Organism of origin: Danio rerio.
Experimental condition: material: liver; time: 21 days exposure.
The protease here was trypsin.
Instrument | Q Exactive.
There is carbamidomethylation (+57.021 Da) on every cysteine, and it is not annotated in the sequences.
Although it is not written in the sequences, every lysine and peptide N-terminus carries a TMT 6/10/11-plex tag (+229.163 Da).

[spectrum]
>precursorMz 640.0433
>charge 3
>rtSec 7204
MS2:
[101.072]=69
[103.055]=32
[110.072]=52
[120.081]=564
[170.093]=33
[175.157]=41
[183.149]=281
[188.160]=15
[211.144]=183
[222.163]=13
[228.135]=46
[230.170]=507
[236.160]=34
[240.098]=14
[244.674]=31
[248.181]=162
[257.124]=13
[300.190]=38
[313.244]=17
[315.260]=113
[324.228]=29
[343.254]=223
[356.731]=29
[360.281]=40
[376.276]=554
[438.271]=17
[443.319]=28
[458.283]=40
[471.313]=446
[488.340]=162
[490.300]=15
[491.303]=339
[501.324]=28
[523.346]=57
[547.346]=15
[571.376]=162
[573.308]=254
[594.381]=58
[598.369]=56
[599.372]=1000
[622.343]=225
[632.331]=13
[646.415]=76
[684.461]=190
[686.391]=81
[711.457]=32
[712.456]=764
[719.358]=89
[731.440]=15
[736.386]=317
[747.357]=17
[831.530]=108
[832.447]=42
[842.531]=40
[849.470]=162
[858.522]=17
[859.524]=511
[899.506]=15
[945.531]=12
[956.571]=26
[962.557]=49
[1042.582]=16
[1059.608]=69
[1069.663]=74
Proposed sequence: IQQLFPLLNMDK
Confidence in the match: high
Precursor mass error: -4.3 ppm
Intensity explained: 82%
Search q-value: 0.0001
Species: Danio rerio
Order taken from the database: none
Peak annotations: 101.072 Imm-Q, 120.081 Imm-F, 183.149 int PL-CO, 211.144 int PL, 228.135 int LN, 230.170 cleaved tag, 257.124 int QQ, 315.260 a1, 324.228 int PLL, 343.254 b1, 376.276 y1, 438.271 int PLLN, 443.319 a2, 471.313 b2, 491.303 y2, 571.376 a3, 599.372 b3, 622.343 y3, 684.461 a4, 712.456 b4, 719.358 y4-NH3, 736.386 y4, 831.530 a5, 832.447 y5-NH3, 849.470 y5, 859.524 b5, 945.531 y6-NH3, 956.571 b6, 962.557 y6, 1042.582 y7-NH3, 1059.608 y7, 1069.663 b7
Further peaks fit a co-eluting peptide: LFGVPVVVAVNAFK/3 at m/z 640.07, with 523.346 y2, 547.346 b3, 594.381 y3, 646.415 b4, 842.531 b6